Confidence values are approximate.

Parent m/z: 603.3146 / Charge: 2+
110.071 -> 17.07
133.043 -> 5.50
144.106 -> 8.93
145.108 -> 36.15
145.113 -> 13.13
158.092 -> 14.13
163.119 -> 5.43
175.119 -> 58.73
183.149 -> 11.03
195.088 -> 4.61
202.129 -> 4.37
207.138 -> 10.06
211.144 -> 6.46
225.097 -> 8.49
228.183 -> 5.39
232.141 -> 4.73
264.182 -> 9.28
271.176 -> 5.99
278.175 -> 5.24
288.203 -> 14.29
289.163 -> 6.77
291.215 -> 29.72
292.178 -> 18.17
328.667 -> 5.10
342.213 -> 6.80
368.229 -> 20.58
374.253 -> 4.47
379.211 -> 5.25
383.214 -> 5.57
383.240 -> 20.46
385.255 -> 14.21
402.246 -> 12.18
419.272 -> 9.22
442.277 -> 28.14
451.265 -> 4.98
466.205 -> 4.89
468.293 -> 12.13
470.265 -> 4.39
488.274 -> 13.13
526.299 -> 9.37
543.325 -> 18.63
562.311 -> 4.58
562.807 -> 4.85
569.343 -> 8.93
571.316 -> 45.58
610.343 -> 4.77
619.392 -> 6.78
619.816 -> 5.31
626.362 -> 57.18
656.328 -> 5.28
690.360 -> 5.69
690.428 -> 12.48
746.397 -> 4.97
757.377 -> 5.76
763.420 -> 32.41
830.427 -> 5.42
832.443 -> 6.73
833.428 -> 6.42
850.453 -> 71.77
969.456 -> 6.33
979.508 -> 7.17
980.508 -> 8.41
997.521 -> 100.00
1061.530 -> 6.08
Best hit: [iTRAQ4plex]-FSHGTM[Oxidation]PLR (confident)
Modifications: an iTRAQ 4-plex tag on the N-terminus and oxidation on M6
Error: +0.2 ppm
Bonds covered: 6 of 8
Source protein: Very-long-chain enoyl-CoA reductase (Tecr, Q9CY27)
Taxon: Mus musculus
Observed mass: 1204.615 Da
Stretches of unproven order: G4-M6
Annotated peaks:
110.071 -> 17.07 (Imm-H)
133.043 -> 5.50 (?)
144.106 -> 8.93 (?)
145.108 -> 36.15 (intact tag)
145.113 -> 13.13 (?)
158.092 -> 14.13 (y1-17)
163.119 -> 5.43 (?)
175.119 -> 58.73 (y1)
183.149 -> 11.03 (?)
195.088 -> 4.61 (?)
202.129 -> 4.37 (?)
207.138 -> 10.06 (?)
211.144 -> 6.46 (?)
225.097 -> 8.49 (?)
228.183 -> 5.39 (?)
232.141 -> 4.73 (?)
264.182 -> 9.28 (a1)
271.176 -> 5.99 (y2-17)
278.175 -> 5.24 (?)
288.203 -> 14.29 (y2)
289.163 -> 6.77 (?)
291.215 -> 29.72 (?)
292.178 -> 18.17 (b1)
328.667 -> 5.10 (b5-18^2)
342.213 -> 6.80 (?)
368.229 -> 20.58 (y3-17)
374.253 -> 4.47 (?)
379.211 -> 5.25 (b2)
383.214 -> 5.57 (?)
383.240 -> 20.46 (?)
385.255 -> 14.21 (y3)
402.246 -> 12.18 (?)
419.272 -> 9.22 (?)
442.277 -> 28.14 (?)
451.265 -> 4.98 (?)
466.205 -> 4.89 (?)
468.293 -> 12.13 (y4-64)
470.265 -> 4.39 (?)
488.274 -> 13.13 (a3)
526.299 -> 9.37 (?)
543.325 -> 18.63 (?)
562.311 -> 4.58 (?)
562.807 -> 4.85 (?)
569.343 -> 8.93 (y5-64)
571.316 -> 45.58 (prec-64^2)
610.343 -> 4.77 (?)
619.392 -> 6.78 (?)
619.816 -> 5.31 (?)
626.362 -> 57.18 (y6-64)
656.328 -> 5.28 (b5-18)
690.360 -> 5.69 (y6)
690.428 -> 12.48 (?)
746.397 -> 4.97 (?)
757.377 -> 5.76 (b6-64)
763.420 -> 32.41 (y7-64)
830.427 -> 5.42 (?)
832.443 -> 6.73 (?)
833.428 -> 6.42 (?)
850.453 -> 71.77 (y8-64)
969.456 -> 6.33 (?)
979.508 -> 7.17 (?)
980.508 -> 8.41 (?)
997.521 -> 100.00 (?)
1061.530 -> 6.08 (?)

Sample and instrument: Species: Mus musculus. Sample details: material: sperm; itraq mix: Cmtm4 knockout and wild type. enzyme=trypsin. Data were collected on Q Exactive.